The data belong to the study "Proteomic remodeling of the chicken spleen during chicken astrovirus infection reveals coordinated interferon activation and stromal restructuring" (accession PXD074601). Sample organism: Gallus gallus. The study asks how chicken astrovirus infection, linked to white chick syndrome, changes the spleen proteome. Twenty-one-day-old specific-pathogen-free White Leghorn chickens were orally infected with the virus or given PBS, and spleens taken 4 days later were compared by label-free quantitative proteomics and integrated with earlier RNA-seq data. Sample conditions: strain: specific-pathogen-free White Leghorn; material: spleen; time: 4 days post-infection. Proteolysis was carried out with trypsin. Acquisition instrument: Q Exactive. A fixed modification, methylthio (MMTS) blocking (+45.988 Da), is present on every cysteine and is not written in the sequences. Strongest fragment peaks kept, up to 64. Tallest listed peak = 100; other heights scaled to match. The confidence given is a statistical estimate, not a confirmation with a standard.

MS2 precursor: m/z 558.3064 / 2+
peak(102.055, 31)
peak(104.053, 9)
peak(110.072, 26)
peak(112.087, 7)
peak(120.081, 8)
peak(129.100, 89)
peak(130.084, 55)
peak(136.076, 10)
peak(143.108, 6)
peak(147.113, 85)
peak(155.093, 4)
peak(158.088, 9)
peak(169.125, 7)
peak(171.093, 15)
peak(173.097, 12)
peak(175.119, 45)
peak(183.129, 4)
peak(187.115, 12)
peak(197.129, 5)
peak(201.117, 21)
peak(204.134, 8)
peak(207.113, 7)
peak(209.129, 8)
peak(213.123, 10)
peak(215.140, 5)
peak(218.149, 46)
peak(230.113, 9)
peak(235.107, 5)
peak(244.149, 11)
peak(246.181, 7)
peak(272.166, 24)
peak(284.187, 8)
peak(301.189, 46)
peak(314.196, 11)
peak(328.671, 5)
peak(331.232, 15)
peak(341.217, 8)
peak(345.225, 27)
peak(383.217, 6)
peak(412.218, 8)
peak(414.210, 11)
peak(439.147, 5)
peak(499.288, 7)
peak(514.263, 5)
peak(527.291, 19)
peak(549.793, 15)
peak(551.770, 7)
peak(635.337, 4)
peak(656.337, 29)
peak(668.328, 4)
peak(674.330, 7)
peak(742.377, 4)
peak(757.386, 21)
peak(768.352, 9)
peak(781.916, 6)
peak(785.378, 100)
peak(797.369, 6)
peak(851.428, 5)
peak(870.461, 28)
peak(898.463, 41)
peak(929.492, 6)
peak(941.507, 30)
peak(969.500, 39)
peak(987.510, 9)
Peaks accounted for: y1 (147.113); y2 (218.149); y3 (331.232); b3 (414.210); b4 (527.291); b5 (656.337); b5²⁺ (328.671); b6 (785.378); b7 (898.463); b8 (969.500); y1-NH3 (130.084); b6-NH3 (768.352); a6 (757.386); a8 (941.507); parent-NH3²⁺ (549.793); E immonium (102.055); R-NH3 immonium (112.087)
Top candidate: REQIEELAK [99%]
Elemental formula: C47H82N14O17
Monoisotopic mass: 1114.5982 Da
Share of listed intensity explained: 48%
Neutral mass: 1114.598 Da